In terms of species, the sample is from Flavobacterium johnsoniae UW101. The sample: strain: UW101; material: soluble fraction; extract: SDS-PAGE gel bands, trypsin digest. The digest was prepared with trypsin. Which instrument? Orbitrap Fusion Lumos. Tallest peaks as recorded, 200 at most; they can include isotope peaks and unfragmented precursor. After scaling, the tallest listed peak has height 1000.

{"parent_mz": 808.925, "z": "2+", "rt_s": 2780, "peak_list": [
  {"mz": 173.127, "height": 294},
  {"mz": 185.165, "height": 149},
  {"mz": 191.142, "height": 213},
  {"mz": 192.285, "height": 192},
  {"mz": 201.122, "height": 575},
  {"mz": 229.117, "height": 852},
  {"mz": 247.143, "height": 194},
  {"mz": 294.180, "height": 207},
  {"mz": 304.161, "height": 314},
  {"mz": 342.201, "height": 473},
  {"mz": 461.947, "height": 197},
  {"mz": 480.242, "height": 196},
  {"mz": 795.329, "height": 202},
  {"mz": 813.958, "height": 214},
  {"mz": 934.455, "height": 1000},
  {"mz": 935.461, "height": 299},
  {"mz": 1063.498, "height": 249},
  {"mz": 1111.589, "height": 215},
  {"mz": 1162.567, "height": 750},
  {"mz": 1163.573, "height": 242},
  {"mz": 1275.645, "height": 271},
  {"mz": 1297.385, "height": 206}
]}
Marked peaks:
- a2, 201.122
- b2, 229.117
- y2, 304.161
- b3, 342.201
- y8, 934.455
- y8 isotope, 935.461
- y9, 1063.498
- y10, 1162.567
- y10 isotope, 1163.573
- y11, 1275.645
Candidates:
1. DLLIVEPTIFGDER - 90%
Mods: none
Elemental formula: C73H117N17O24
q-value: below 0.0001
Protein match: dTDP-4-dehydrorhamnose 3,5-epimerase (Fjoh_0333, A5FN48)
Position in protein: 10-23
Species: Flavobacterium johnsoniae
Residues whose order the peaks leave open: D1-L2, P7-D12, E13-R14